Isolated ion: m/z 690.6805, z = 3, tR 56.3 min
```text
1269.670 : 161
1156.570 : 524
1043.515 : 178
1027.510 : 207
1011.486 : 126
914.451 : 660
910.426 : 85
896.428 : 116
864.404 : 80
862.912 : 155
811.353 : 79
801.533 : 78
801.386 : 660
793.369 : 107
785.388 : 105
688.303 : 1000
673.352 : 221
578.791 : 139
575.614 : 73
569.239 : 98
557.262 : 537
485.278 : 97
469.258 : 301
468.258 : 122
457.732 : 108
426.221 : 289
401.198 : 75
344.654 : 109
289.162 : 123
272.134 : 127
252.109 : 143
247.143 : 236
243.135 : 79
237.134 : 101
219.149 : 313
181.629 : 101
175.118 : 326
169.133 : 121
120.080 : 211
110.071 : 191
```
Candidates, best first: {"FVVHNTSELELLMMHNR": "99%"}
Mods: none
Calculated monoisotopic mass: 2069.0187 Da
Intensity explained: 81%
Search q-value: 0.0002
Neutral mass: 2069.020 Da
Matched peaks: [(110.071, "imm. H"), (120.080, "imm. F"), (175.118, "y1"), (219.149, "a2"), (237.134, "int(VH)"), (243.135, "int(EL)"), (247.143, "b2"), (252.109, "int(HN)"), (272.134, "y2-NH3"), (289.162, "y2"), (344.654, "y5++"), (401.198, "y6++"), (426.221, "y3"), (457.732, "y7++"), (557.262, "y4"), (575.614, "y14+++"), (578.791, "b10++"), (688.303, "y5"), (785.388, "b7"), (801.386, "y6"), (862.912, "y14++"), (896.428, "b8-H2O"), (914.451, "b8"), (1027.510, "b9"), (1043.515, "y8"), (1156.570, "b10"), (1269.670, "b11")]

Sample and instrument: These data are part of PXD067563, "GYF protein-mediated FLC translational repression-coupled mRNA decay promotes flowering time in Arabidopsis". Organism(s): Arabidopsis thaliana. Conditions of this sample: material: seedlings; time: 1 week old; genotype: gyf-1 complemented with pGYF1-GYF1-GFP; treatment: GFP-Trap pull-down; extract: GFP-Trap immunoprecipitate, on-bead digest. The digestion used trypsin. Spectra were recorded on Orbitrap Eclipse using HCD fragmentation.